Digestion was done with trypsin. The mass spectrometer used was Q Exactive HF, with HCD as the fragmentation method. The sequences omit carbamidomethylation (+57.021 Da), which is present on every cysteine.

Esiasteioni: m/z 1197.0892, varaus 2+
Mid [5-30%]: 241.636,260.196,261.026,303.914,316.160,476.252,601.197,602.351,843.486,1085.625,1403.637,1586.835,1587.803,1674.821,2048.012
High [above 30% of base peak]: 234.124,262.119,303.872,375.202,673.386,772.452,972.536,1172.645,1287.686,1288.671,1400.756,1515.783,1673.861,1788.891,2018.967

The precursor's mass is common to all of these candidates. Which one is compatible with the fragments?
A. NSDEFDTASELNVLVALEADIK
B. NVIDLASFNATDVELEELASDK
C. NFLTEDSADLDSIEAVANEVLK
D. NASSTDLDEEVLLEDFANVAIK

C, peptide NFLTEDSADLDSIEAVANEVLK.

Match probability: 99%
Labelled peaks: 260.196 -> y2 +LK, 602.351 -> y5 +NEV, 673.386 -> y6 +A, 772.452 -> y7 +V, 843.486 -> y8 +A, 972.536 -> y9 +E, 1085.625 -> y10 +I, 1172.645 -> y11 +S, 1287.686 -> y12 +D, 1400.756 -> y13 +L, 1515.783 -> y14 +D, 1586.835 -> y15 +A, 1673.861 -> y16 +S, 1788.891 -> y17 +D, 2018.967 -> y19 +TE, 262.119 -> b2 +NF, 375.202 -> b3 +L, 476.252 -> b4 +T, 1403.637 -> b13-H2O, 234.124 -> a2